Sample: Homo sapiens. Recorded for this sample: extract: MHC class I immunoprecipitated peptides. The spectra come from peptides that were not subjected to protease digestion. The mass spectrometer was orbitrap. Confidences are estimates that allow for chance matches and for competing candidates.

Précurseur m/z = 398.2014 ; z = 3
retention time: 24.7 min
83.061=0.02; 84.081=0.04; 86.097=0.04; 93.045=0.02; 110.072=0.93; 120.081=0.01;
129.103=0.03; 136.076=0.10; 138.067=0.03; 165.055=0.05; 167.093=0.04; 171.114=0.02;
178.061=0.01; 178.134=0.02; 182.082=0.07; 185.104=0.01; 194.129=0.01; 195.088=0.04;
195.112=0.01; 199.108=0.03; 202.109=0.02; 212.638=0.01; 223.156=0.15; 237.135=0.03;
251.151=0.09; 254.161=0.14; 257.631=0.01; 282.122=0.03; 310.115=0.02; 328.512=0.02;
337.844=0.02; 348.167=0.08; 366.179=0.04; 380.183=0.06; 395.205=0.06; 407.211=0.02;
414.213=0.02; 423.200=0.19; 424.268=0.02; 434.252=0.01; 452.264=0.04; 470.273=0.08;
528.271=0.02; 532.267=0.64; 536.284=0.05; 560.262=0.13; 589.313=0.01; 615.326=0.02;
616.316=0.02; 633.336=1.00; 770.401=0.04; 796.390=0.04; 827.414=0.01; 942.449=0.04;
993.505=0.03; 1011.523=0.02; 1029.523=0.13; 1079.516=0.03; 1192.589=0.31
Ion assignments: y1 +Y = 182.082, y3 +PT = 380.183, y4 +R = 536.284, y5 +P = 633.336, y6 +H = 770.401, y7 +G = 827.414, y7++ = 414.213, y8 +D = 942.449, y9++ +I = 528.271, b2 +HI = 251.151, b3 +D = 366.179, b4 +G = 423.200, b5 +H = 560.262, b7++ +PR = 407.211, b9 +PT = 1011.523, y5-H2O = 615.326, y5-NH3 = 616.316, b3-H2O = 348.167, b7-NH3 = 796.390, b9-H2O = 993.505, a2 = 223.156, a4 = 395.205, a5 = 532.267, precursor = 1192.589, internal GH-CO = 167.093, internal PT-CO = 171.114, internal GH = 195.088, internal PT = 199.108, internal PR = 254.161, internal DGH = 310.115, internal PRPT = 452.264, Imm-L/I = 86.097, Imm-H = 110.072, Imm-Y = 136.076
Candidate sequences:
1. HIDGHPRPTY: secure, 99%
Monoisotopic mass: 1191.5785 Da; Matched intensity: 87%; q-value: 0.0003; From protein: Inactive tyrosine-protein kinase 7 (PTK7, Q13308); Order not fixed by the main ion series: P8-T9